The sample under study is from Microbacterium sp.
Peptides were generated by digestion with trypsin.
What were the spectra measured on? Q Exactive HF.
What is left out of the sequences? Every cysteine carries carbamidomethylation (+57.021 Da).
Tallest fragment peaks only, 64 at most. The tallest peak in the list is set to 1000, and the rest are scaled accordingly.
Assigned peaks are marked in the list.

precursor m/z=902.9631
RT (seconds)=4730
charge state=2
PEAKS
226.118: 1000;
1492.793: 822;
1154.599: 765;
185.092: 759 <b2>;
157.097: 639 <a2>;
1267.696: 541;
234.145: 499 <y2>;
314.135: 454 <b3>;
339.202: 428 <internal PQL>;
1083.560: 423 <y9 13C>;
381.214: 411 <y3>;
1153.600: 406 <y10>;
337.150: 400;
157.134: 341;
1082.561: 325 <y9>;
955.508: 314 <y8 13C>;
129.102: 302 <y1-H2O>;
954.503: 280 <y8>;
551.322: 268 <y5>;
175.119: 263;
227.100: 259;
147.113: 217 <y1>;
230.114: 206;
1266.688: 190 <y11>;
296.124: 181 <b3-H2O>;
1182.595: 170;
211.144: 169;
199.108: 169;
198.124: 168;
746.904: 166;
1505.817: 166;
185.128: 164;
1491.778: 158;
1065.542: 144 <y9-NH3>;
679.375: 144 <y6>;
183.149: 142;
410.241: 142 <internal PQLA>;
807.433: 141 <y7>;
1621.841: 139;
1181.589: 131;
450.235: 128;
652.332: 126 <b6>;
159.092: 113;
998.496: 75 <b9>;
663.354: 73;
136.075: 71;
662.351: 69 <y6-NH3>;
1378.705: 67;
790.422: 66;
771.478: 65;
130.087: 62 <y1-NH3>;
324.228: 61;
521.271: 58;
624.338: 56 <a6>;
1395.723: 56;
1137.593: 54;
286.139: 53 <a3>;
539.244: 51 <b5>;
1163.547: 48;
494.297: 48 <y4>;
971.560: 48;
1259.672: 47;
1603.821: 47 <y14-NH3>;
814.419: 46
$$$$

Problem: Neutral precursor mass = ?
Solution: Neutral mass: 1803.912 Da; formula: (m/z − 1.00728) × 2.

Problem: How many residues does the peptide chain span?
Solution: 16 residues.

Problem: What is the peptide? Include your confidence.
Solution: SPEPQLAQFQQGLFSK
Estimated confidence: high, 99%

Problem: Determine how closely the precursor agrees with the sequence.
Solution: The calculated m/z comes out at 902.9651, for an error of -2.2 ppm.

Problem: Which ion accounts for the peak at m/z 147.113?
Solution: Peak at m/z 147.113, assigned y1: the last residue (K), charge 1+.

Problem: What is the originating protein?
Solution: Molecular chaperone DnaJ (dnaJ, A0ACD4BAN5, Microbacterium maritypicum), residues 348 to 363.